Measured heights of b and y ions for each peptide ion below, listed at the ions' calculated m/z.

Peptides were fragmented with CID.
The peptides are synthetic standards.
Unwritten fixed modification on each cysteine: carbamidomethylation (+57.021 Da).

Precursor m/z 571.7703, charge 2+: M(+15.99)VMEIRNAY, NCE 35
182.0812 7 y1
247.1111 13 b2
253.1183 1 y2
262.1348 1 y4++
367.1612 2 y3
378.1516 11 b3
383.1981 1 y6++
445.7148 10 b7++
481.2333 100 b8++
498.2526 1 y8++
507.1942 9 b4
523.2623 17 y4
620.2783 8 b5
636.3464 15 y5
765.3890 18 y6
776.3793 4 b6
890.4222 3 b7
896.4294 34 y7
961.4594 23 b8
995.4979 1 y8

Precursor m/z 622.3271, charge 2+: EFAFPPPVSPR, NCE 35
175.1190 1 y1
272.1717 1 y2
277.1183 3 b2
278.1661 1 y5++
326.6925 3 y6++
348.1554 11 b3
359.2037 4 y3
375.2189 23 y7++
458.2722 1 y4
484.2716 1 y9++
495.2238 27 b4
555.3250 2 y5
557.8058 2 y10++
592.2766 3 b5
652.3777 6 y6
689.3293 1 b6
749.4304 100 y7
786.3821 1 b7
885.4505 2 b8
896.4988 6 y8
967.5359 3 y9
972.4825 1 b9
1069.5353 1 b10
1114.6044 1 y10

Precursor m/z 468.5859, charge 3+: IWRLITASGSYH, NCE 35
156.0768 27 y1
160.0737 1 y2++
203.5897 1 y3++
232.1004 1 y4++
275.6164 19 y5++
285.1815 7 b4++
300.1707 8 b2
311.1350 13 y6++
319.1401 5 y2
341.7236 42 b5++
361.6588 21 y7++
392.2474 20 b6++
406.1721 16 y3
418.2009 3 y8++
427.7660 30 b7++
456.2718 42 b3
499.7927 2 b9++
550.2256 100 y5
552.7935 31 y10++
569.3558 22 b4
621.2627 44 y6
624.8404 1 b11++
645.8331 59 y11++
682.4399 37 b5
722.3104 50 y7
783.4875 17 b6
835.3945 1 y8
854.5247 12 b7
941.5567 1 b8
948.4785 1 y9
998.5782 1 b9
1085.6102 1 b10